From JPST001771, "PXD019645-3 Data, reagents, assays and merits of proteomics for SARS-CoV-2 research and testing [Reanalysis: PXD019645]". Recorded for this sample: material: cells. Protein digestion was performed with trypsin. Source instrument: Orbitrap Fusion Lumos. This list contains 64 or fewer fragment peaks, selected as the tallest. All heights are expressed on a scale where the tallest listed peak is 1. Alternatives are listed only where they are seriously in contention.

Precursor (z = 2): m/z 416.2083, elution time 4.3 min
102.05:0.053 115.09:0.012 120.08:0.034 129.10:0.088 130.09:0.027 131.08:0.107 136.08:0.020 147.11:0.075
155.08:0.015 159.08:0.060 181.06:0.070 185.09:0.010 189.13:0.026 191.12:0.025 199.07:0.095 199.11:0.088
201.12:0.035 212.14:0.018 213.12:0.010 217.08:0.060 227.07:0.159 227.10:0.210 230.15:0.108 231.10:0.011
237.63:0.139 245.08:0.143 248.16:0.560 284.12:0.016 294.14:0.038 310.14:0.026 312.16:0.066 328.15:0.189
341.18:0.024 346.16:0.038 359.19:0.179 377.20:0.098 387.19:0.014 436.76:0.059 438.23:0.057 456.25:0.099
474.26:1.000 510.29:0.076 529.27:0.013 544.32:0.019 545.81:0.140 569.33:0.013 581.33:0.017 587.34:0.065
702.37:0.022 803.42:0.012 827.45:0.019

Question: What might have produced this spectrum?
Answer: EDIPETK
Chance of being right: 0.99
Competing matches: nothing close

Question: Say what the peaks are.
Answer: a1 (102.05); y1-18 (129.10); y1-17 (130.09); y1 (147.11); internal PE-28 (199.11); a2 (217.08); b2-18 (227.07); internal PE (227.10); y2-18 (230.15); internal ET (231.10); y4^2+ (237.63); b2 (245.08); y2 (248.16); internal PET-18 (310.14); internal PET (328.15); y3-18 (359.19); y3 (377.20); y4-18 (456.25); y4 (474.26); y5-18 (569.33); y5 (587.34); y6 (702.37)

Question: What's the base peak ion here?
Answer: Identity of m/z 474.26: y4 - the last 4 residues (PETK), charge 1+.